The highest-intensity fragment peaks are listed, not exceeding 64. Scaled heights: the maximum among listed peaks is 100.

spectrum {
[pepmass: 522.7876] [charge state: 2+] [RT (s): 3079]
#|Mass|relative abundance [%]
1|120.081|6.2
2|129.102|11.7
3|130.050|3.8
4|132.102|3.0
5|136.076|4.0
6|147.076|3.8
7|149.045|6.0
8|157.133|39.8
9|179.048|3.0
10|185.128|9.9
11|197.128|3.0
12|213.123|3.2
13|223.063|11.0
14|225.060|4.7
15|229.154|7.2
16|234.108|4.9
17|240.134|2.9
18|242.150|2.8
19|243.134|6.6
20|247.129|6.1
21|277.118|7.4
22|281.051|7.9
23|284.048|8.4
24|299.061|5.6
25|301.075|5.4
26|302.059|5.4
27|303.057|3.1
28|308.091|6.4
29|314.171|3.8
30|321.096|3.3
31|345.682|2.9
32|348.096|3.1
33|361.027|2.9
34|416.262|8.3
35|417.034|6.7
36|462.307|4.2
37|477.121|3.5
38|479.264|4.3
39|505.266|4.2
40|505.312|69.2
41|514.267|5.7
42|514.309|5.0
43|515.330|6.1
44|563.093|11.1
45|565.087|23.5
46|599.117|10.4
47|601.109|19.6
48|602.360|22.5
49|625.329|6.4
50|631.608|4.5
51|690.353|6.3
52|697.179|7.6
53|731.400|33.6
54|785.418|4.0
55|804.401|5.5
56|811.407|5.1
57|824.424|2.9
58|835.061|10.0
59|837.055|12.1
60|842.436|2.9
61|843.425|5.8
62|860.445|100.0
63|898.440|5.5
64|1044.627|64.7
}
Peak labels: 860.445 = y7, 157.133 = a2, 731.400 = y6, 602.360 = y5, 185.128 = b2, 416.262 = y3, 243.134 = y2-17, 515.330 = y4, 843.425 = y7-17, 785.418 = b7, 314.171 = b3, 132.102 = y1, 842.436 = y7-18, 242.150 = y2-18
Candidates:
1) AIEESVRQL [0.99]
Modified residues: none
Molecular formula: C44H77N13O16
Matched intensity: 36%
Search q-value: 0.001
Protein match: Centrosome-associated protein 350 (CEP350, Q5VT06)
Protein positions: 1338-1346
Stretches of unproven order: A1-I2

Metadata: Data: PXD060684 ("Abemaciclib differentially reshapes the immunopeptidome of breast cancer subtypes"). Derived from Homo sapiens. Recorded for this sample: strain: CAMA-1; material: cell line; health: breast adenocarcinoma (HR+); treatment: abemaciclib. No protease step here; the peptides were measured undigested. Measurements were performed with LTQ FT as the instrument.